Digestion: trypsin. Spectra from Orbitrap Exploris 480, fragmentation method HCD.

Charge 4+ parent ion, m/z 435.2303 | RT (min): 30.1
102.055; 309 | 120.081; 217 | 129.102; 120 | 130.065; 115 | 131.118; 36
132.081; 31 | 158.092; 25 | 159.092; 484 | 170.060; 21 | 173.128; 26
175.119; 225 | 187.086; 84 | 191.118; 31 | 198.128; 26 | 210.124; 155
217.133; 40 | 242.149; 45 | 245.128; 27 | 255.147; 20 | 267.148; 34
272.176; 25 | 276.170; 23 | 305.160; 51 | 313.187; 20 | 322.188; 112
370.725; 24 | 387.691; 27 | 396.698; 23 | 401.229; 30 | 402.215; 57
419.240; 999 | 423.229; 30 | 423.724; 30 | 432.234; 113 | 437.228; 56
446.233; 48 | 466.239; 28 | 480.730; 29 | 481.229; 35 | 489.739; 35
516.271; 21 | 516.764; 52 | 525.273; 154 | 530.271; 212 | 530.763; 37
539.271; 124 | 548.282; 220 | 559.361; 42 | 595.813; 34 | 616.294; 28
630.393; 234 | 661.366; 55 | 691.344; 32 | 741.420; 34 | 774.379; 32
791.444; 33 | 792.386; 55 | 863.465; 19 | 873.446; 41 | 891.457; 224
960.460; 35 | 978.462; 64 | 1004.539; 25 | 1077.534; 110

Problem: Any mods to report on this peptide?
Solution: No, nothing to report.

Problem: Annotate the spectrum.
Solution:
* 175.119 = y1+ +R
* 322.188 = y2+ +F
* 419.240 = y3+ +P
* 210.124 = y3++
* 548.282 = y4+ +E
* 661.366 = y5+ +I
* 276.170 = b2+ +KF
* 691.344 = b6+
* 792.386 = b7+ +T
* 396.698 = b7++
* 891.457 = b8+ +V
* 446.233 = b8++
* 1077.534 = b9+ +W
* 539.271 = b9++
* 595.813 = b10++ +I
* 158.092 = y1-NH3+
* 305.160 = y2-NH3+
* 401.229 = y3-H2O+
* 402.215 = y3-NH3+
* 530.271 = y4-H2O+
* 774.379 = b7-H2O+
* 387.691 = b7-H2O++
* 873.446 = b8-H2O+
* 437.228 = b8-H2O++
* 530.763 = b9-NH3++
* 863.465 = a8+
* 217.133 = internal PF-CO
* 245.128 = internal PF
* 102.055 = E immonium
* 120.081 = F immonium
* 159.092 = W immonium

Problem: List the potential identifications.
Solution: KFKDGDTVWIEPFR
Estimated confidence: 99%

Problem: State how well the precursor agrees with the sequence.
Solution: By calculation the m/z is 435.2294, which means an error of +2.0 ppm.

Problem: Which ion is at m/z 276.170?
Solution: mz=276.170; ion=b2+; description=the first 2 residues (KF), charge 1+

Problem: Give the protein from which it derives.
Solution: 4Fe-4S ferredoxin iron-sulfur binding domain protein (Amuc_0984, B2UQS8), residues 94 to 107.